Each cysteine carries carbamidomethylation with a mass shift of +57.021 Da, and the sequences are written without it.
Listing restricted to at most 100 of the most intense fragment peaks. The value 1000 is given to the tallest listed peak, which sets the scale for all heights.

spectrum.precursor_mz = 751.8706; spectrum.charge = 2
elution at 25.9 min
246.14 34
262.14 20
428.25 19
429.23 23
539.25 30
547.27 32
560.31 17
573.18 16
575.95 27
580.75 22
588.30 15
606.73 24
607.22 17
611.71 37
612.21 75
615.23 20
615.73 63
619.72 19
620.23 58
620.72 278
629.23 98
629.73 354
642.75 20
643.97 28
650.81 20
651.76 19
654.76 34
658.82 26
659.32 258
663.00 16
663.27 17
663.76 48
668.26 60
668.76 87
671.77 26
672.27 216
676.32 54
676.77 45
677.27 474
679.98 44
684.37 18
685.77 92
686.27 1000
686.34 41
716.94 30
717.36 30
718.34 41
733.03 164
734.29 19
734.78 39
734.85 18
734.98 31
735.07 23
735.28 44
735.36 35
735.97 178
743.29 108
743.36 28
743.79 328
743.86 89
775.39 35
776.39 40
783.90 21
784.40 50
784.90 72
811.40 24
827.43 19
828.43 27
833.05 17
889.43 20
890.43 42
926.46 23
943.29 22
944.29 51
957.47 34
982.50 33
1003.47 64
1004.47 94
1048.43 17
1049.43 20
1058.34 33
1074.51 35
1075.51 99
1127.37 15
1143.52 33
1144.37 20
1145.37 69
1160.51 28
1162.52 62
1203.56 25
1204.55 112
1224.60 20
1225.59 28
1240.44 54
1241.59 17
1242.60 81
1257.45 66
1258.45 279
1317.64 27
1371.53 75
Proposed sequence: SVIEANNVEDAVDK
Reliability: 0.90
Runners-up: n/a
Mods: none
Error: +0.4 ppm
Matched intensity: 6%
Cleavages seen: 9 of 13
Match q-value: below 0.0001
Fragment annotation: y2 (262.14) | y5 (547.27) | y6 (676.32) | y7 (775.39) | y8 (889.43) | y9 (1003.47) | y10 (1074.51) | y11 (1203.56) | y12^2 (658.82) | b4 (429.23) | b8 (827.43) | b12 (1241.59) | p-NH3^2 (743.36)

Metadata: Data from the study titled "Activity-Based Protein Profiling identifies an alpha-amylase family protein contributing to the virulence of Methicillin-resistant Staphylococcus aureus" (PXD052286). Material from Staphylococcus aureus was analysed. Proteins were proteolysed with trypsin. MS2 spectra: CID, acquired on LTQ Orbitrap.